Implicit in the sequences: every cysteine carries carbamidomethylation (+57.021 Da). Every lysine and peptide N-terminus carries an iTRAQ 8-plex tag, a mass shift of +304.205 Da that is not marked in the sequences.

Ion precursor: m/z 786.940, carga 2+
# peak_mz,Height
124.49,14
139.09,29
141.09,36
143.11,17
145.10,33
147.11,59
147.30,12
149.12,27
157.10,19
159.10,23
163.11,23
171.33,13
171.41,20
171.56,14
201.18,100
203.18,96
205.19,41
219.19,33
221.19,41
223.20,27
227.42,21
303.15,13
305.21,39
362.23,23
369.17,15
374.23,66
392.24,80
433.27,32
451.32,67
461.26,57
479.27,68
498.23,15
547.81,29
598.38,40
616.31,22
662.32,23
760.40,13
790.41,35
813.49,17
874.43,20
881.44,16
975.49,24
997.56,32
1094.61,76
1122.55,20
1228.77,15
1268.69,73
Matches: {"SSPPSSQFK": "secure, 99%"}
Share of listed intensity explained: 35% | Bonds covered: 6 of 8 | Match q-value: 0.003 | Precursor neutral mass: 1571.865 Da
Ions assigned: 305.21 (tag ion); 369.17 (internal-SPPS); 392.24 (b1); 451.32 (y1); 461.26 (b2-H2O); 479.27 (b2); 547.81 (y7 2+); 598.38 (y2); 760.40 (b5); 975.49 (b7); 997.56 (y6); 1094.61 (y7); 1122.55 (b8)

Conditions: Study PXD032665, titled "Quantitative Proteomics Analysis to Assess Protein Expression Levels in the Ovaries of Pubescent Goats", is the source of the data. Source organism: Capra hircus. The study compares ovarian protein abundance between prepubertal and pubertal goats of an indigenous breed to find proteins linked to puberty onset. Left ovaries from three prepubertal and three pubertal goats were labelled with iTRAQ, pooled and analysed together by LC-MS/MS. Conditions of this sample: strain: Anhui white goat; material: ovary; itraq mix: prepubertal and pubertal ovaries. Proteins were digested with trypsin. Spectrometer: Q Exactive HF.